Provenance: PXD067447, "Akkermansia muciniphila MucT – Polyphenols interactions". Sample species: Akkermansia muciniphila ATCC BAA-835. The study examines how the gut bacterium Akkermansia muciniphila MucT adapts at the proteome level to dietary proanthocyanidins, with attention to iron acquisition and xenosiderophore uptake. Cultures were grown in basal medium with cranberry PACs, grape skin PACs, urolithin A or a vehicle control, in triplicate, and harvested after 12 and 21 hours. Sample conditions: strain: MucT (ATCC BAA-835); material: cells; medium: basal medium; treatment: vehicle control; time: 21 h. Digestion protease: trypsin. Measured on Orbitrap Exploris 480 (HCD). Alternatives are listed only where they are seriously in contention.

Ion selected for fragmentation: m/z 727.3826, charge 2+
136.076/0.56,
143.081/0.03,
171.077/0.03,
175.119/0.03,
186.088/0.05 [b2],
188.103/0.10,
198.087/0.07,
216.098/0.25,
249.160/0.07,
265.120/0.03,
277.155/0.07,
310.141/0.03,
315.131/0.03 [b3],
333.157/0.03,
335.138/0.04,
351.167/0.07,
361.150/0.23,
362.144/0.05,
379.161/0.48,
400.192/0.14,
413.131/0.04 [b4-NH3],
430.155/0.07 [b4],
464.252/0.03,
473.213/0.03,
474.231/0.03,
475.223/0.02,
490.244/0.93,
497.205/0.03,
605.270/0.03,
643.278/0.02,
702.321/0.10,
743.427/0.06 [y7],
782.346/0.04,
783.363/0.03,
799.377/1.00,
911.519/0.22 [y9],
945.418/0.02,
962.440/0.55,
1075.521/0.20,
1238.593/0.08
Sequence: ANEDIPAPLAVDTK 90%
Modified residues: none
Calculated monoisotopic mass: 1452.7460 Da
Error: +3.2 ppm
Explained intensity: 8%
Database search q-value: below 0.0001
From protein: DOMON-like domain-containing protein (Amuc_1467, B2UL16)
Position in protein: 114-127
Protein's organism: Akkermansia muciniphila
Precursor neutral mass: 1452.751 Da
Stretches of unproven order: A1-N2, P6-A7, P8-K14
Probable co-eluting peptide: NTYIYPPDPSMR, 2+, precursor 727.34. Ions: y1 = 175.119 | b2 = 216.098 | b3 = 379.161 | y4 = 490.244 | y5 = 605.270 | y6 = 702.321 | y7 = 799.377 | y8 = 962.440 | y9 = 1075.521 | y10 = 1238.593